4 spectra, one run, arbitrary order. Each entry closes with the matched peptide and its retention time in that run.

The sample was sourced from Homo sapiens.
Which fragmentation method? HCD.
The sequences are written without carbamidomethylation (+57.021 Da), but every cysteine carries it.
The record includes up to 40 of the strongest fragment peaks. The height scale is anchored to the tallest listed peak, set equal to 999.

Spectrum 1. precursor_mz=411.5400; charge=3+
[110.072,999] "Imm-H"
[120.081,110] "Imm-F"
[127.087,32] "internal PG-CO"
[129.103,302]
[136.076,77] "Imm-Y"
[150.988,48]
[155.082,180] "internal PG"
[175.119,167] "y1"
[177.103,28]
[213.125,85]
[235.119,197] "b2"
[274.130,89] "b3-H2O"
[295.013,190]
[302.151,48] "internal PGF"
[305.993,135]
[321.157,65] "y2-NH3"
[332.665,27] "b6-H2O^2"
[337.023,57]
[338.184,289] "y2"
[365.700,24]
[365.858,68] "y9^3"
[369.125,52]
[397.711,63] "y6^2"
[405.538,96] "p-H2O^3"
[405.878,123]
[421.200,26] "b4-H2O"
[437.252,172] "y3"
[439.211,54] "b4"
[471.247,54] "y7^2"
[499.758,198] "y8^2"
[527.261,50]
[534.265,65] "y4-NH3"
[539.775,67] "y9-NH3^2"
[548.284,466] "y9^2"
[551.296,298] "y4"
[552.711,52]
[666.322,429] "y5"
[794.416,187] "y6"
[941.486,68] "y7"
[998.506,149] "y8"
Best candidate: HPGFKDNVYR
P(correct): 90%
RT: 27.6 min

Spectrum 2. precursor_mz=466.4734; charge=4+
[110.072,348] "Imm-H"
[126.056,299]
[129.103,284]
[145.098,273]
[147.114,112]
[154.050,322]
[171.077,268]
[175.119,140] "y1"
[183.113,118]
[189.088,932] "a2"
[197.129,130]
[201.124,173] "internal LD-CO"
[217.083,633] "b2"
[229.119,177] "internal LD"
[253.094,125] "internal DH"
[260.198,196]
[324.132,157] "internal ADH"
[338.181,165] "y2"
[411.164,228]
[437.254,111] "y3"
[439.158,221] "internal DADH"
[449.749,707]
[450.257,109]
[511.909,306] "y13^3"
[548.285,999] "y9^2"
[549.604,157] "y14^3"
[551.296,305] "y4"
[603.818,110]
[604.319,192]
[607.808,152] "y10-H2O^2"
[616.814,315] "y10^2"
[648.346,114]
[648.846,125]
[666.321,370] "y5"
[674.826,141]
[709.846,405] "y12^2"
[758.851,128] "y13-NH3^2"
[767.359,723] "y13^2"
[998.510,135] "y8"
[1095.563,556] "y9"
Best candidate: SELDADHPGFKDNVYR
P(correct): 99%
RT: 34.8 min

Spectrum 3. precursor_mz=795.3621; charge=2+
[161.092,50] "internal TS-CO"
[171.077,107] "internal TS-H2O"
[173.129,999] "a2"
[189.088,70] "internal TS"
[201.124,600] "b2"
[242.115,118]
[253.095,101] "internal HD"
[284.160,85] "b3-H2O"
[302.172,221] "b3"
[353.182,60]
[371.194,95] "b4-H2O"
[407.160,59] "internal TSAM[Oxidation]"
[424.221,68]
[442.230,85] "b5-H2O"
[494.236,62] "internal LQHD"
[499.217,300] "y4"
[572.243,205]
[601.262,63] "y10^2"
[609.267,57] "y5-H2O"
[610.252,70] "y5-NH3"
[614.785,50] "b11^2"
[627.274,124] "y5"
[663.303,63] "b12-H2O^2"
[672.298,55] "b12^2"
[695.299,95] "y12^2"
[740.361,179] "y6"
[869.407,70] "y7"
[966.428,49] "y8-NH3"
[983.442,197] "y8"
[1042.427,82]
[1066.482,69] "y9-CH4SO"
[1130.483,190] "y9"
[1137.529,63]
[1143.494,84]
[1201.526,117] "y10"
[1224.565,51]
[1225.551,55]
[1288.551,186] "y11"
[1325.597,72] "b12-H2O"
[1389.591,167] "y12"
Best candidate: SITSAM[Oxidation]NELQHDLD
P(correct): 99%
RT: 43.6 min

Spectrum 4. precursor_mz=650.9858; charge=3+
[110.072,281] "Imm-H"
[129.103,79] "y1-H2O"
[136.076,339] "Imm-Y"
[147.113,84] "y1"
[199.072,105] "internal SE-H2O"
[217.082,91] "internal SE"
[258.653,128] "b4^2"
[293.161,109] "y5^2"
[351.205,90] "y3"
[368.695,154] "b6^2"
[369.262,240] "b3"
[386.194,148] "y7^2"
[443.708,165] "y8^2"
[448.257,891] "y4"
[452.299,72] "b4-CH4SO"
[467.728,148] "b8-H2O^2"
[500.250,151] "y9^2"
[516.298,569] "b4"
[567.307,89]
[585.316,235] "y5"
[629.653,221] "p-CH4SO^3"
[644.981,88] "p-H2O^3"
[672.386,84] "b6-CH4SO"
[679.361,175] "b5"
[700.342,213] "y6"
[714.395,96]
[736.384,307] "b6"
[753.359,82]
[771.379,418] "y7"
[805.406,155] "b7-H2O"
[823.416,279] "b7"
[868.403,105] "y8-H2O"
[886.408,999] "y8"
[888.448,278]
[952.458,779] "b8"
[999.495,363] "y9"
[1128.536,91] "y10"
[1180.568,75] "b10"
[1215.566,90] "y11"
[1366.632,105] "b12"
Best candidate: RVLM[Oxidation]YGSELDADHPGFK
P(correct): 99%
RT: 39.3 min